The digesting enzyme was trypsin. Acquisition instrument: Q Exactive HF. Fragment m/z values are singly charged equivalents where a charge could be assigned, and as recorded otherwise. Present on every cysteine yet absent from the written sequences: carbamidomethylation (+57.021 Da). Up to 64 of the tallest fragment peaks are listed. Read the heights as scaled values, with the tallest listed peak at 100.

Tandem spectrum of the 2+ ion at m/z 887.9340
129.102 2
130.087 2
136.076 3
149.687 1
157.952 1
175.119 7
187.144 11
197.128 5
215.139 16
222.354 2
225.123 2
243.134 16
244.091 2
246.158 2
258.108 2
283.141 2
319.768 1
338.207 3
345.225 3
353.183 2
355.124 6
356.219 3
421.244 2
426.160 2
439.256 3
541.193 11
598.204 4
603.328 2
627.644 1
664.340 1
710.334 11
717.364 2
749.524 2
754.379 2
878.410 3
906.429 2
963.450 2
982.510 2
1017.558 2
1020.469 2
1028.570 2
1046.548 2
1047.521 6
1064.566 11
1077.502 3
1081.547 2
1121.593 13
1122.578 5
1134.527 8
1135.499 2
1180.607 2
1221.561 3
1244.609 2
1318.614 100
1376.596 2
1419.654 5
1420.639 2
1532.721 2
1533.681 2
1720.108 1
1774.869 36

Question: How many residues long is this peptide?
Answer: The peptide is 20 residues long.

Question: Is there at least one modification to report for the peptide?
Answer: Modifications to report: none.

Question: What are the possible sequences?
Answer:
1. ELLTPSGGGGGGGAGFDVAR [probable, 90%]

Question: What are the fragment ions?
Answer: 175.119 is y1, 215.139 is a2, 225.123 is b2-H2O, 243.134 is b2, 246.158 is y2, 338.207 is b3-H2O, 345.225 is y3, 356.219 is b3, 439.256 is b4-H2O, 664.340 is y6, 710.334 is y17(2+), 717.364 is y7-H2O, 906.429 is y10, 963.450 is y11, 1020.469 is y12, 1077.502 is y13, 1134.527 is y14, 1221.561 is y15, 1318.614 is y16, 1419.654 is y17, 1532.721 is y18, 1774.869 is p

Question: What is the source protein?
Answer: Ribosome-interacting GTPase 1 (SMACR_06440, A0A8S8ZH92), residues 41 to 60.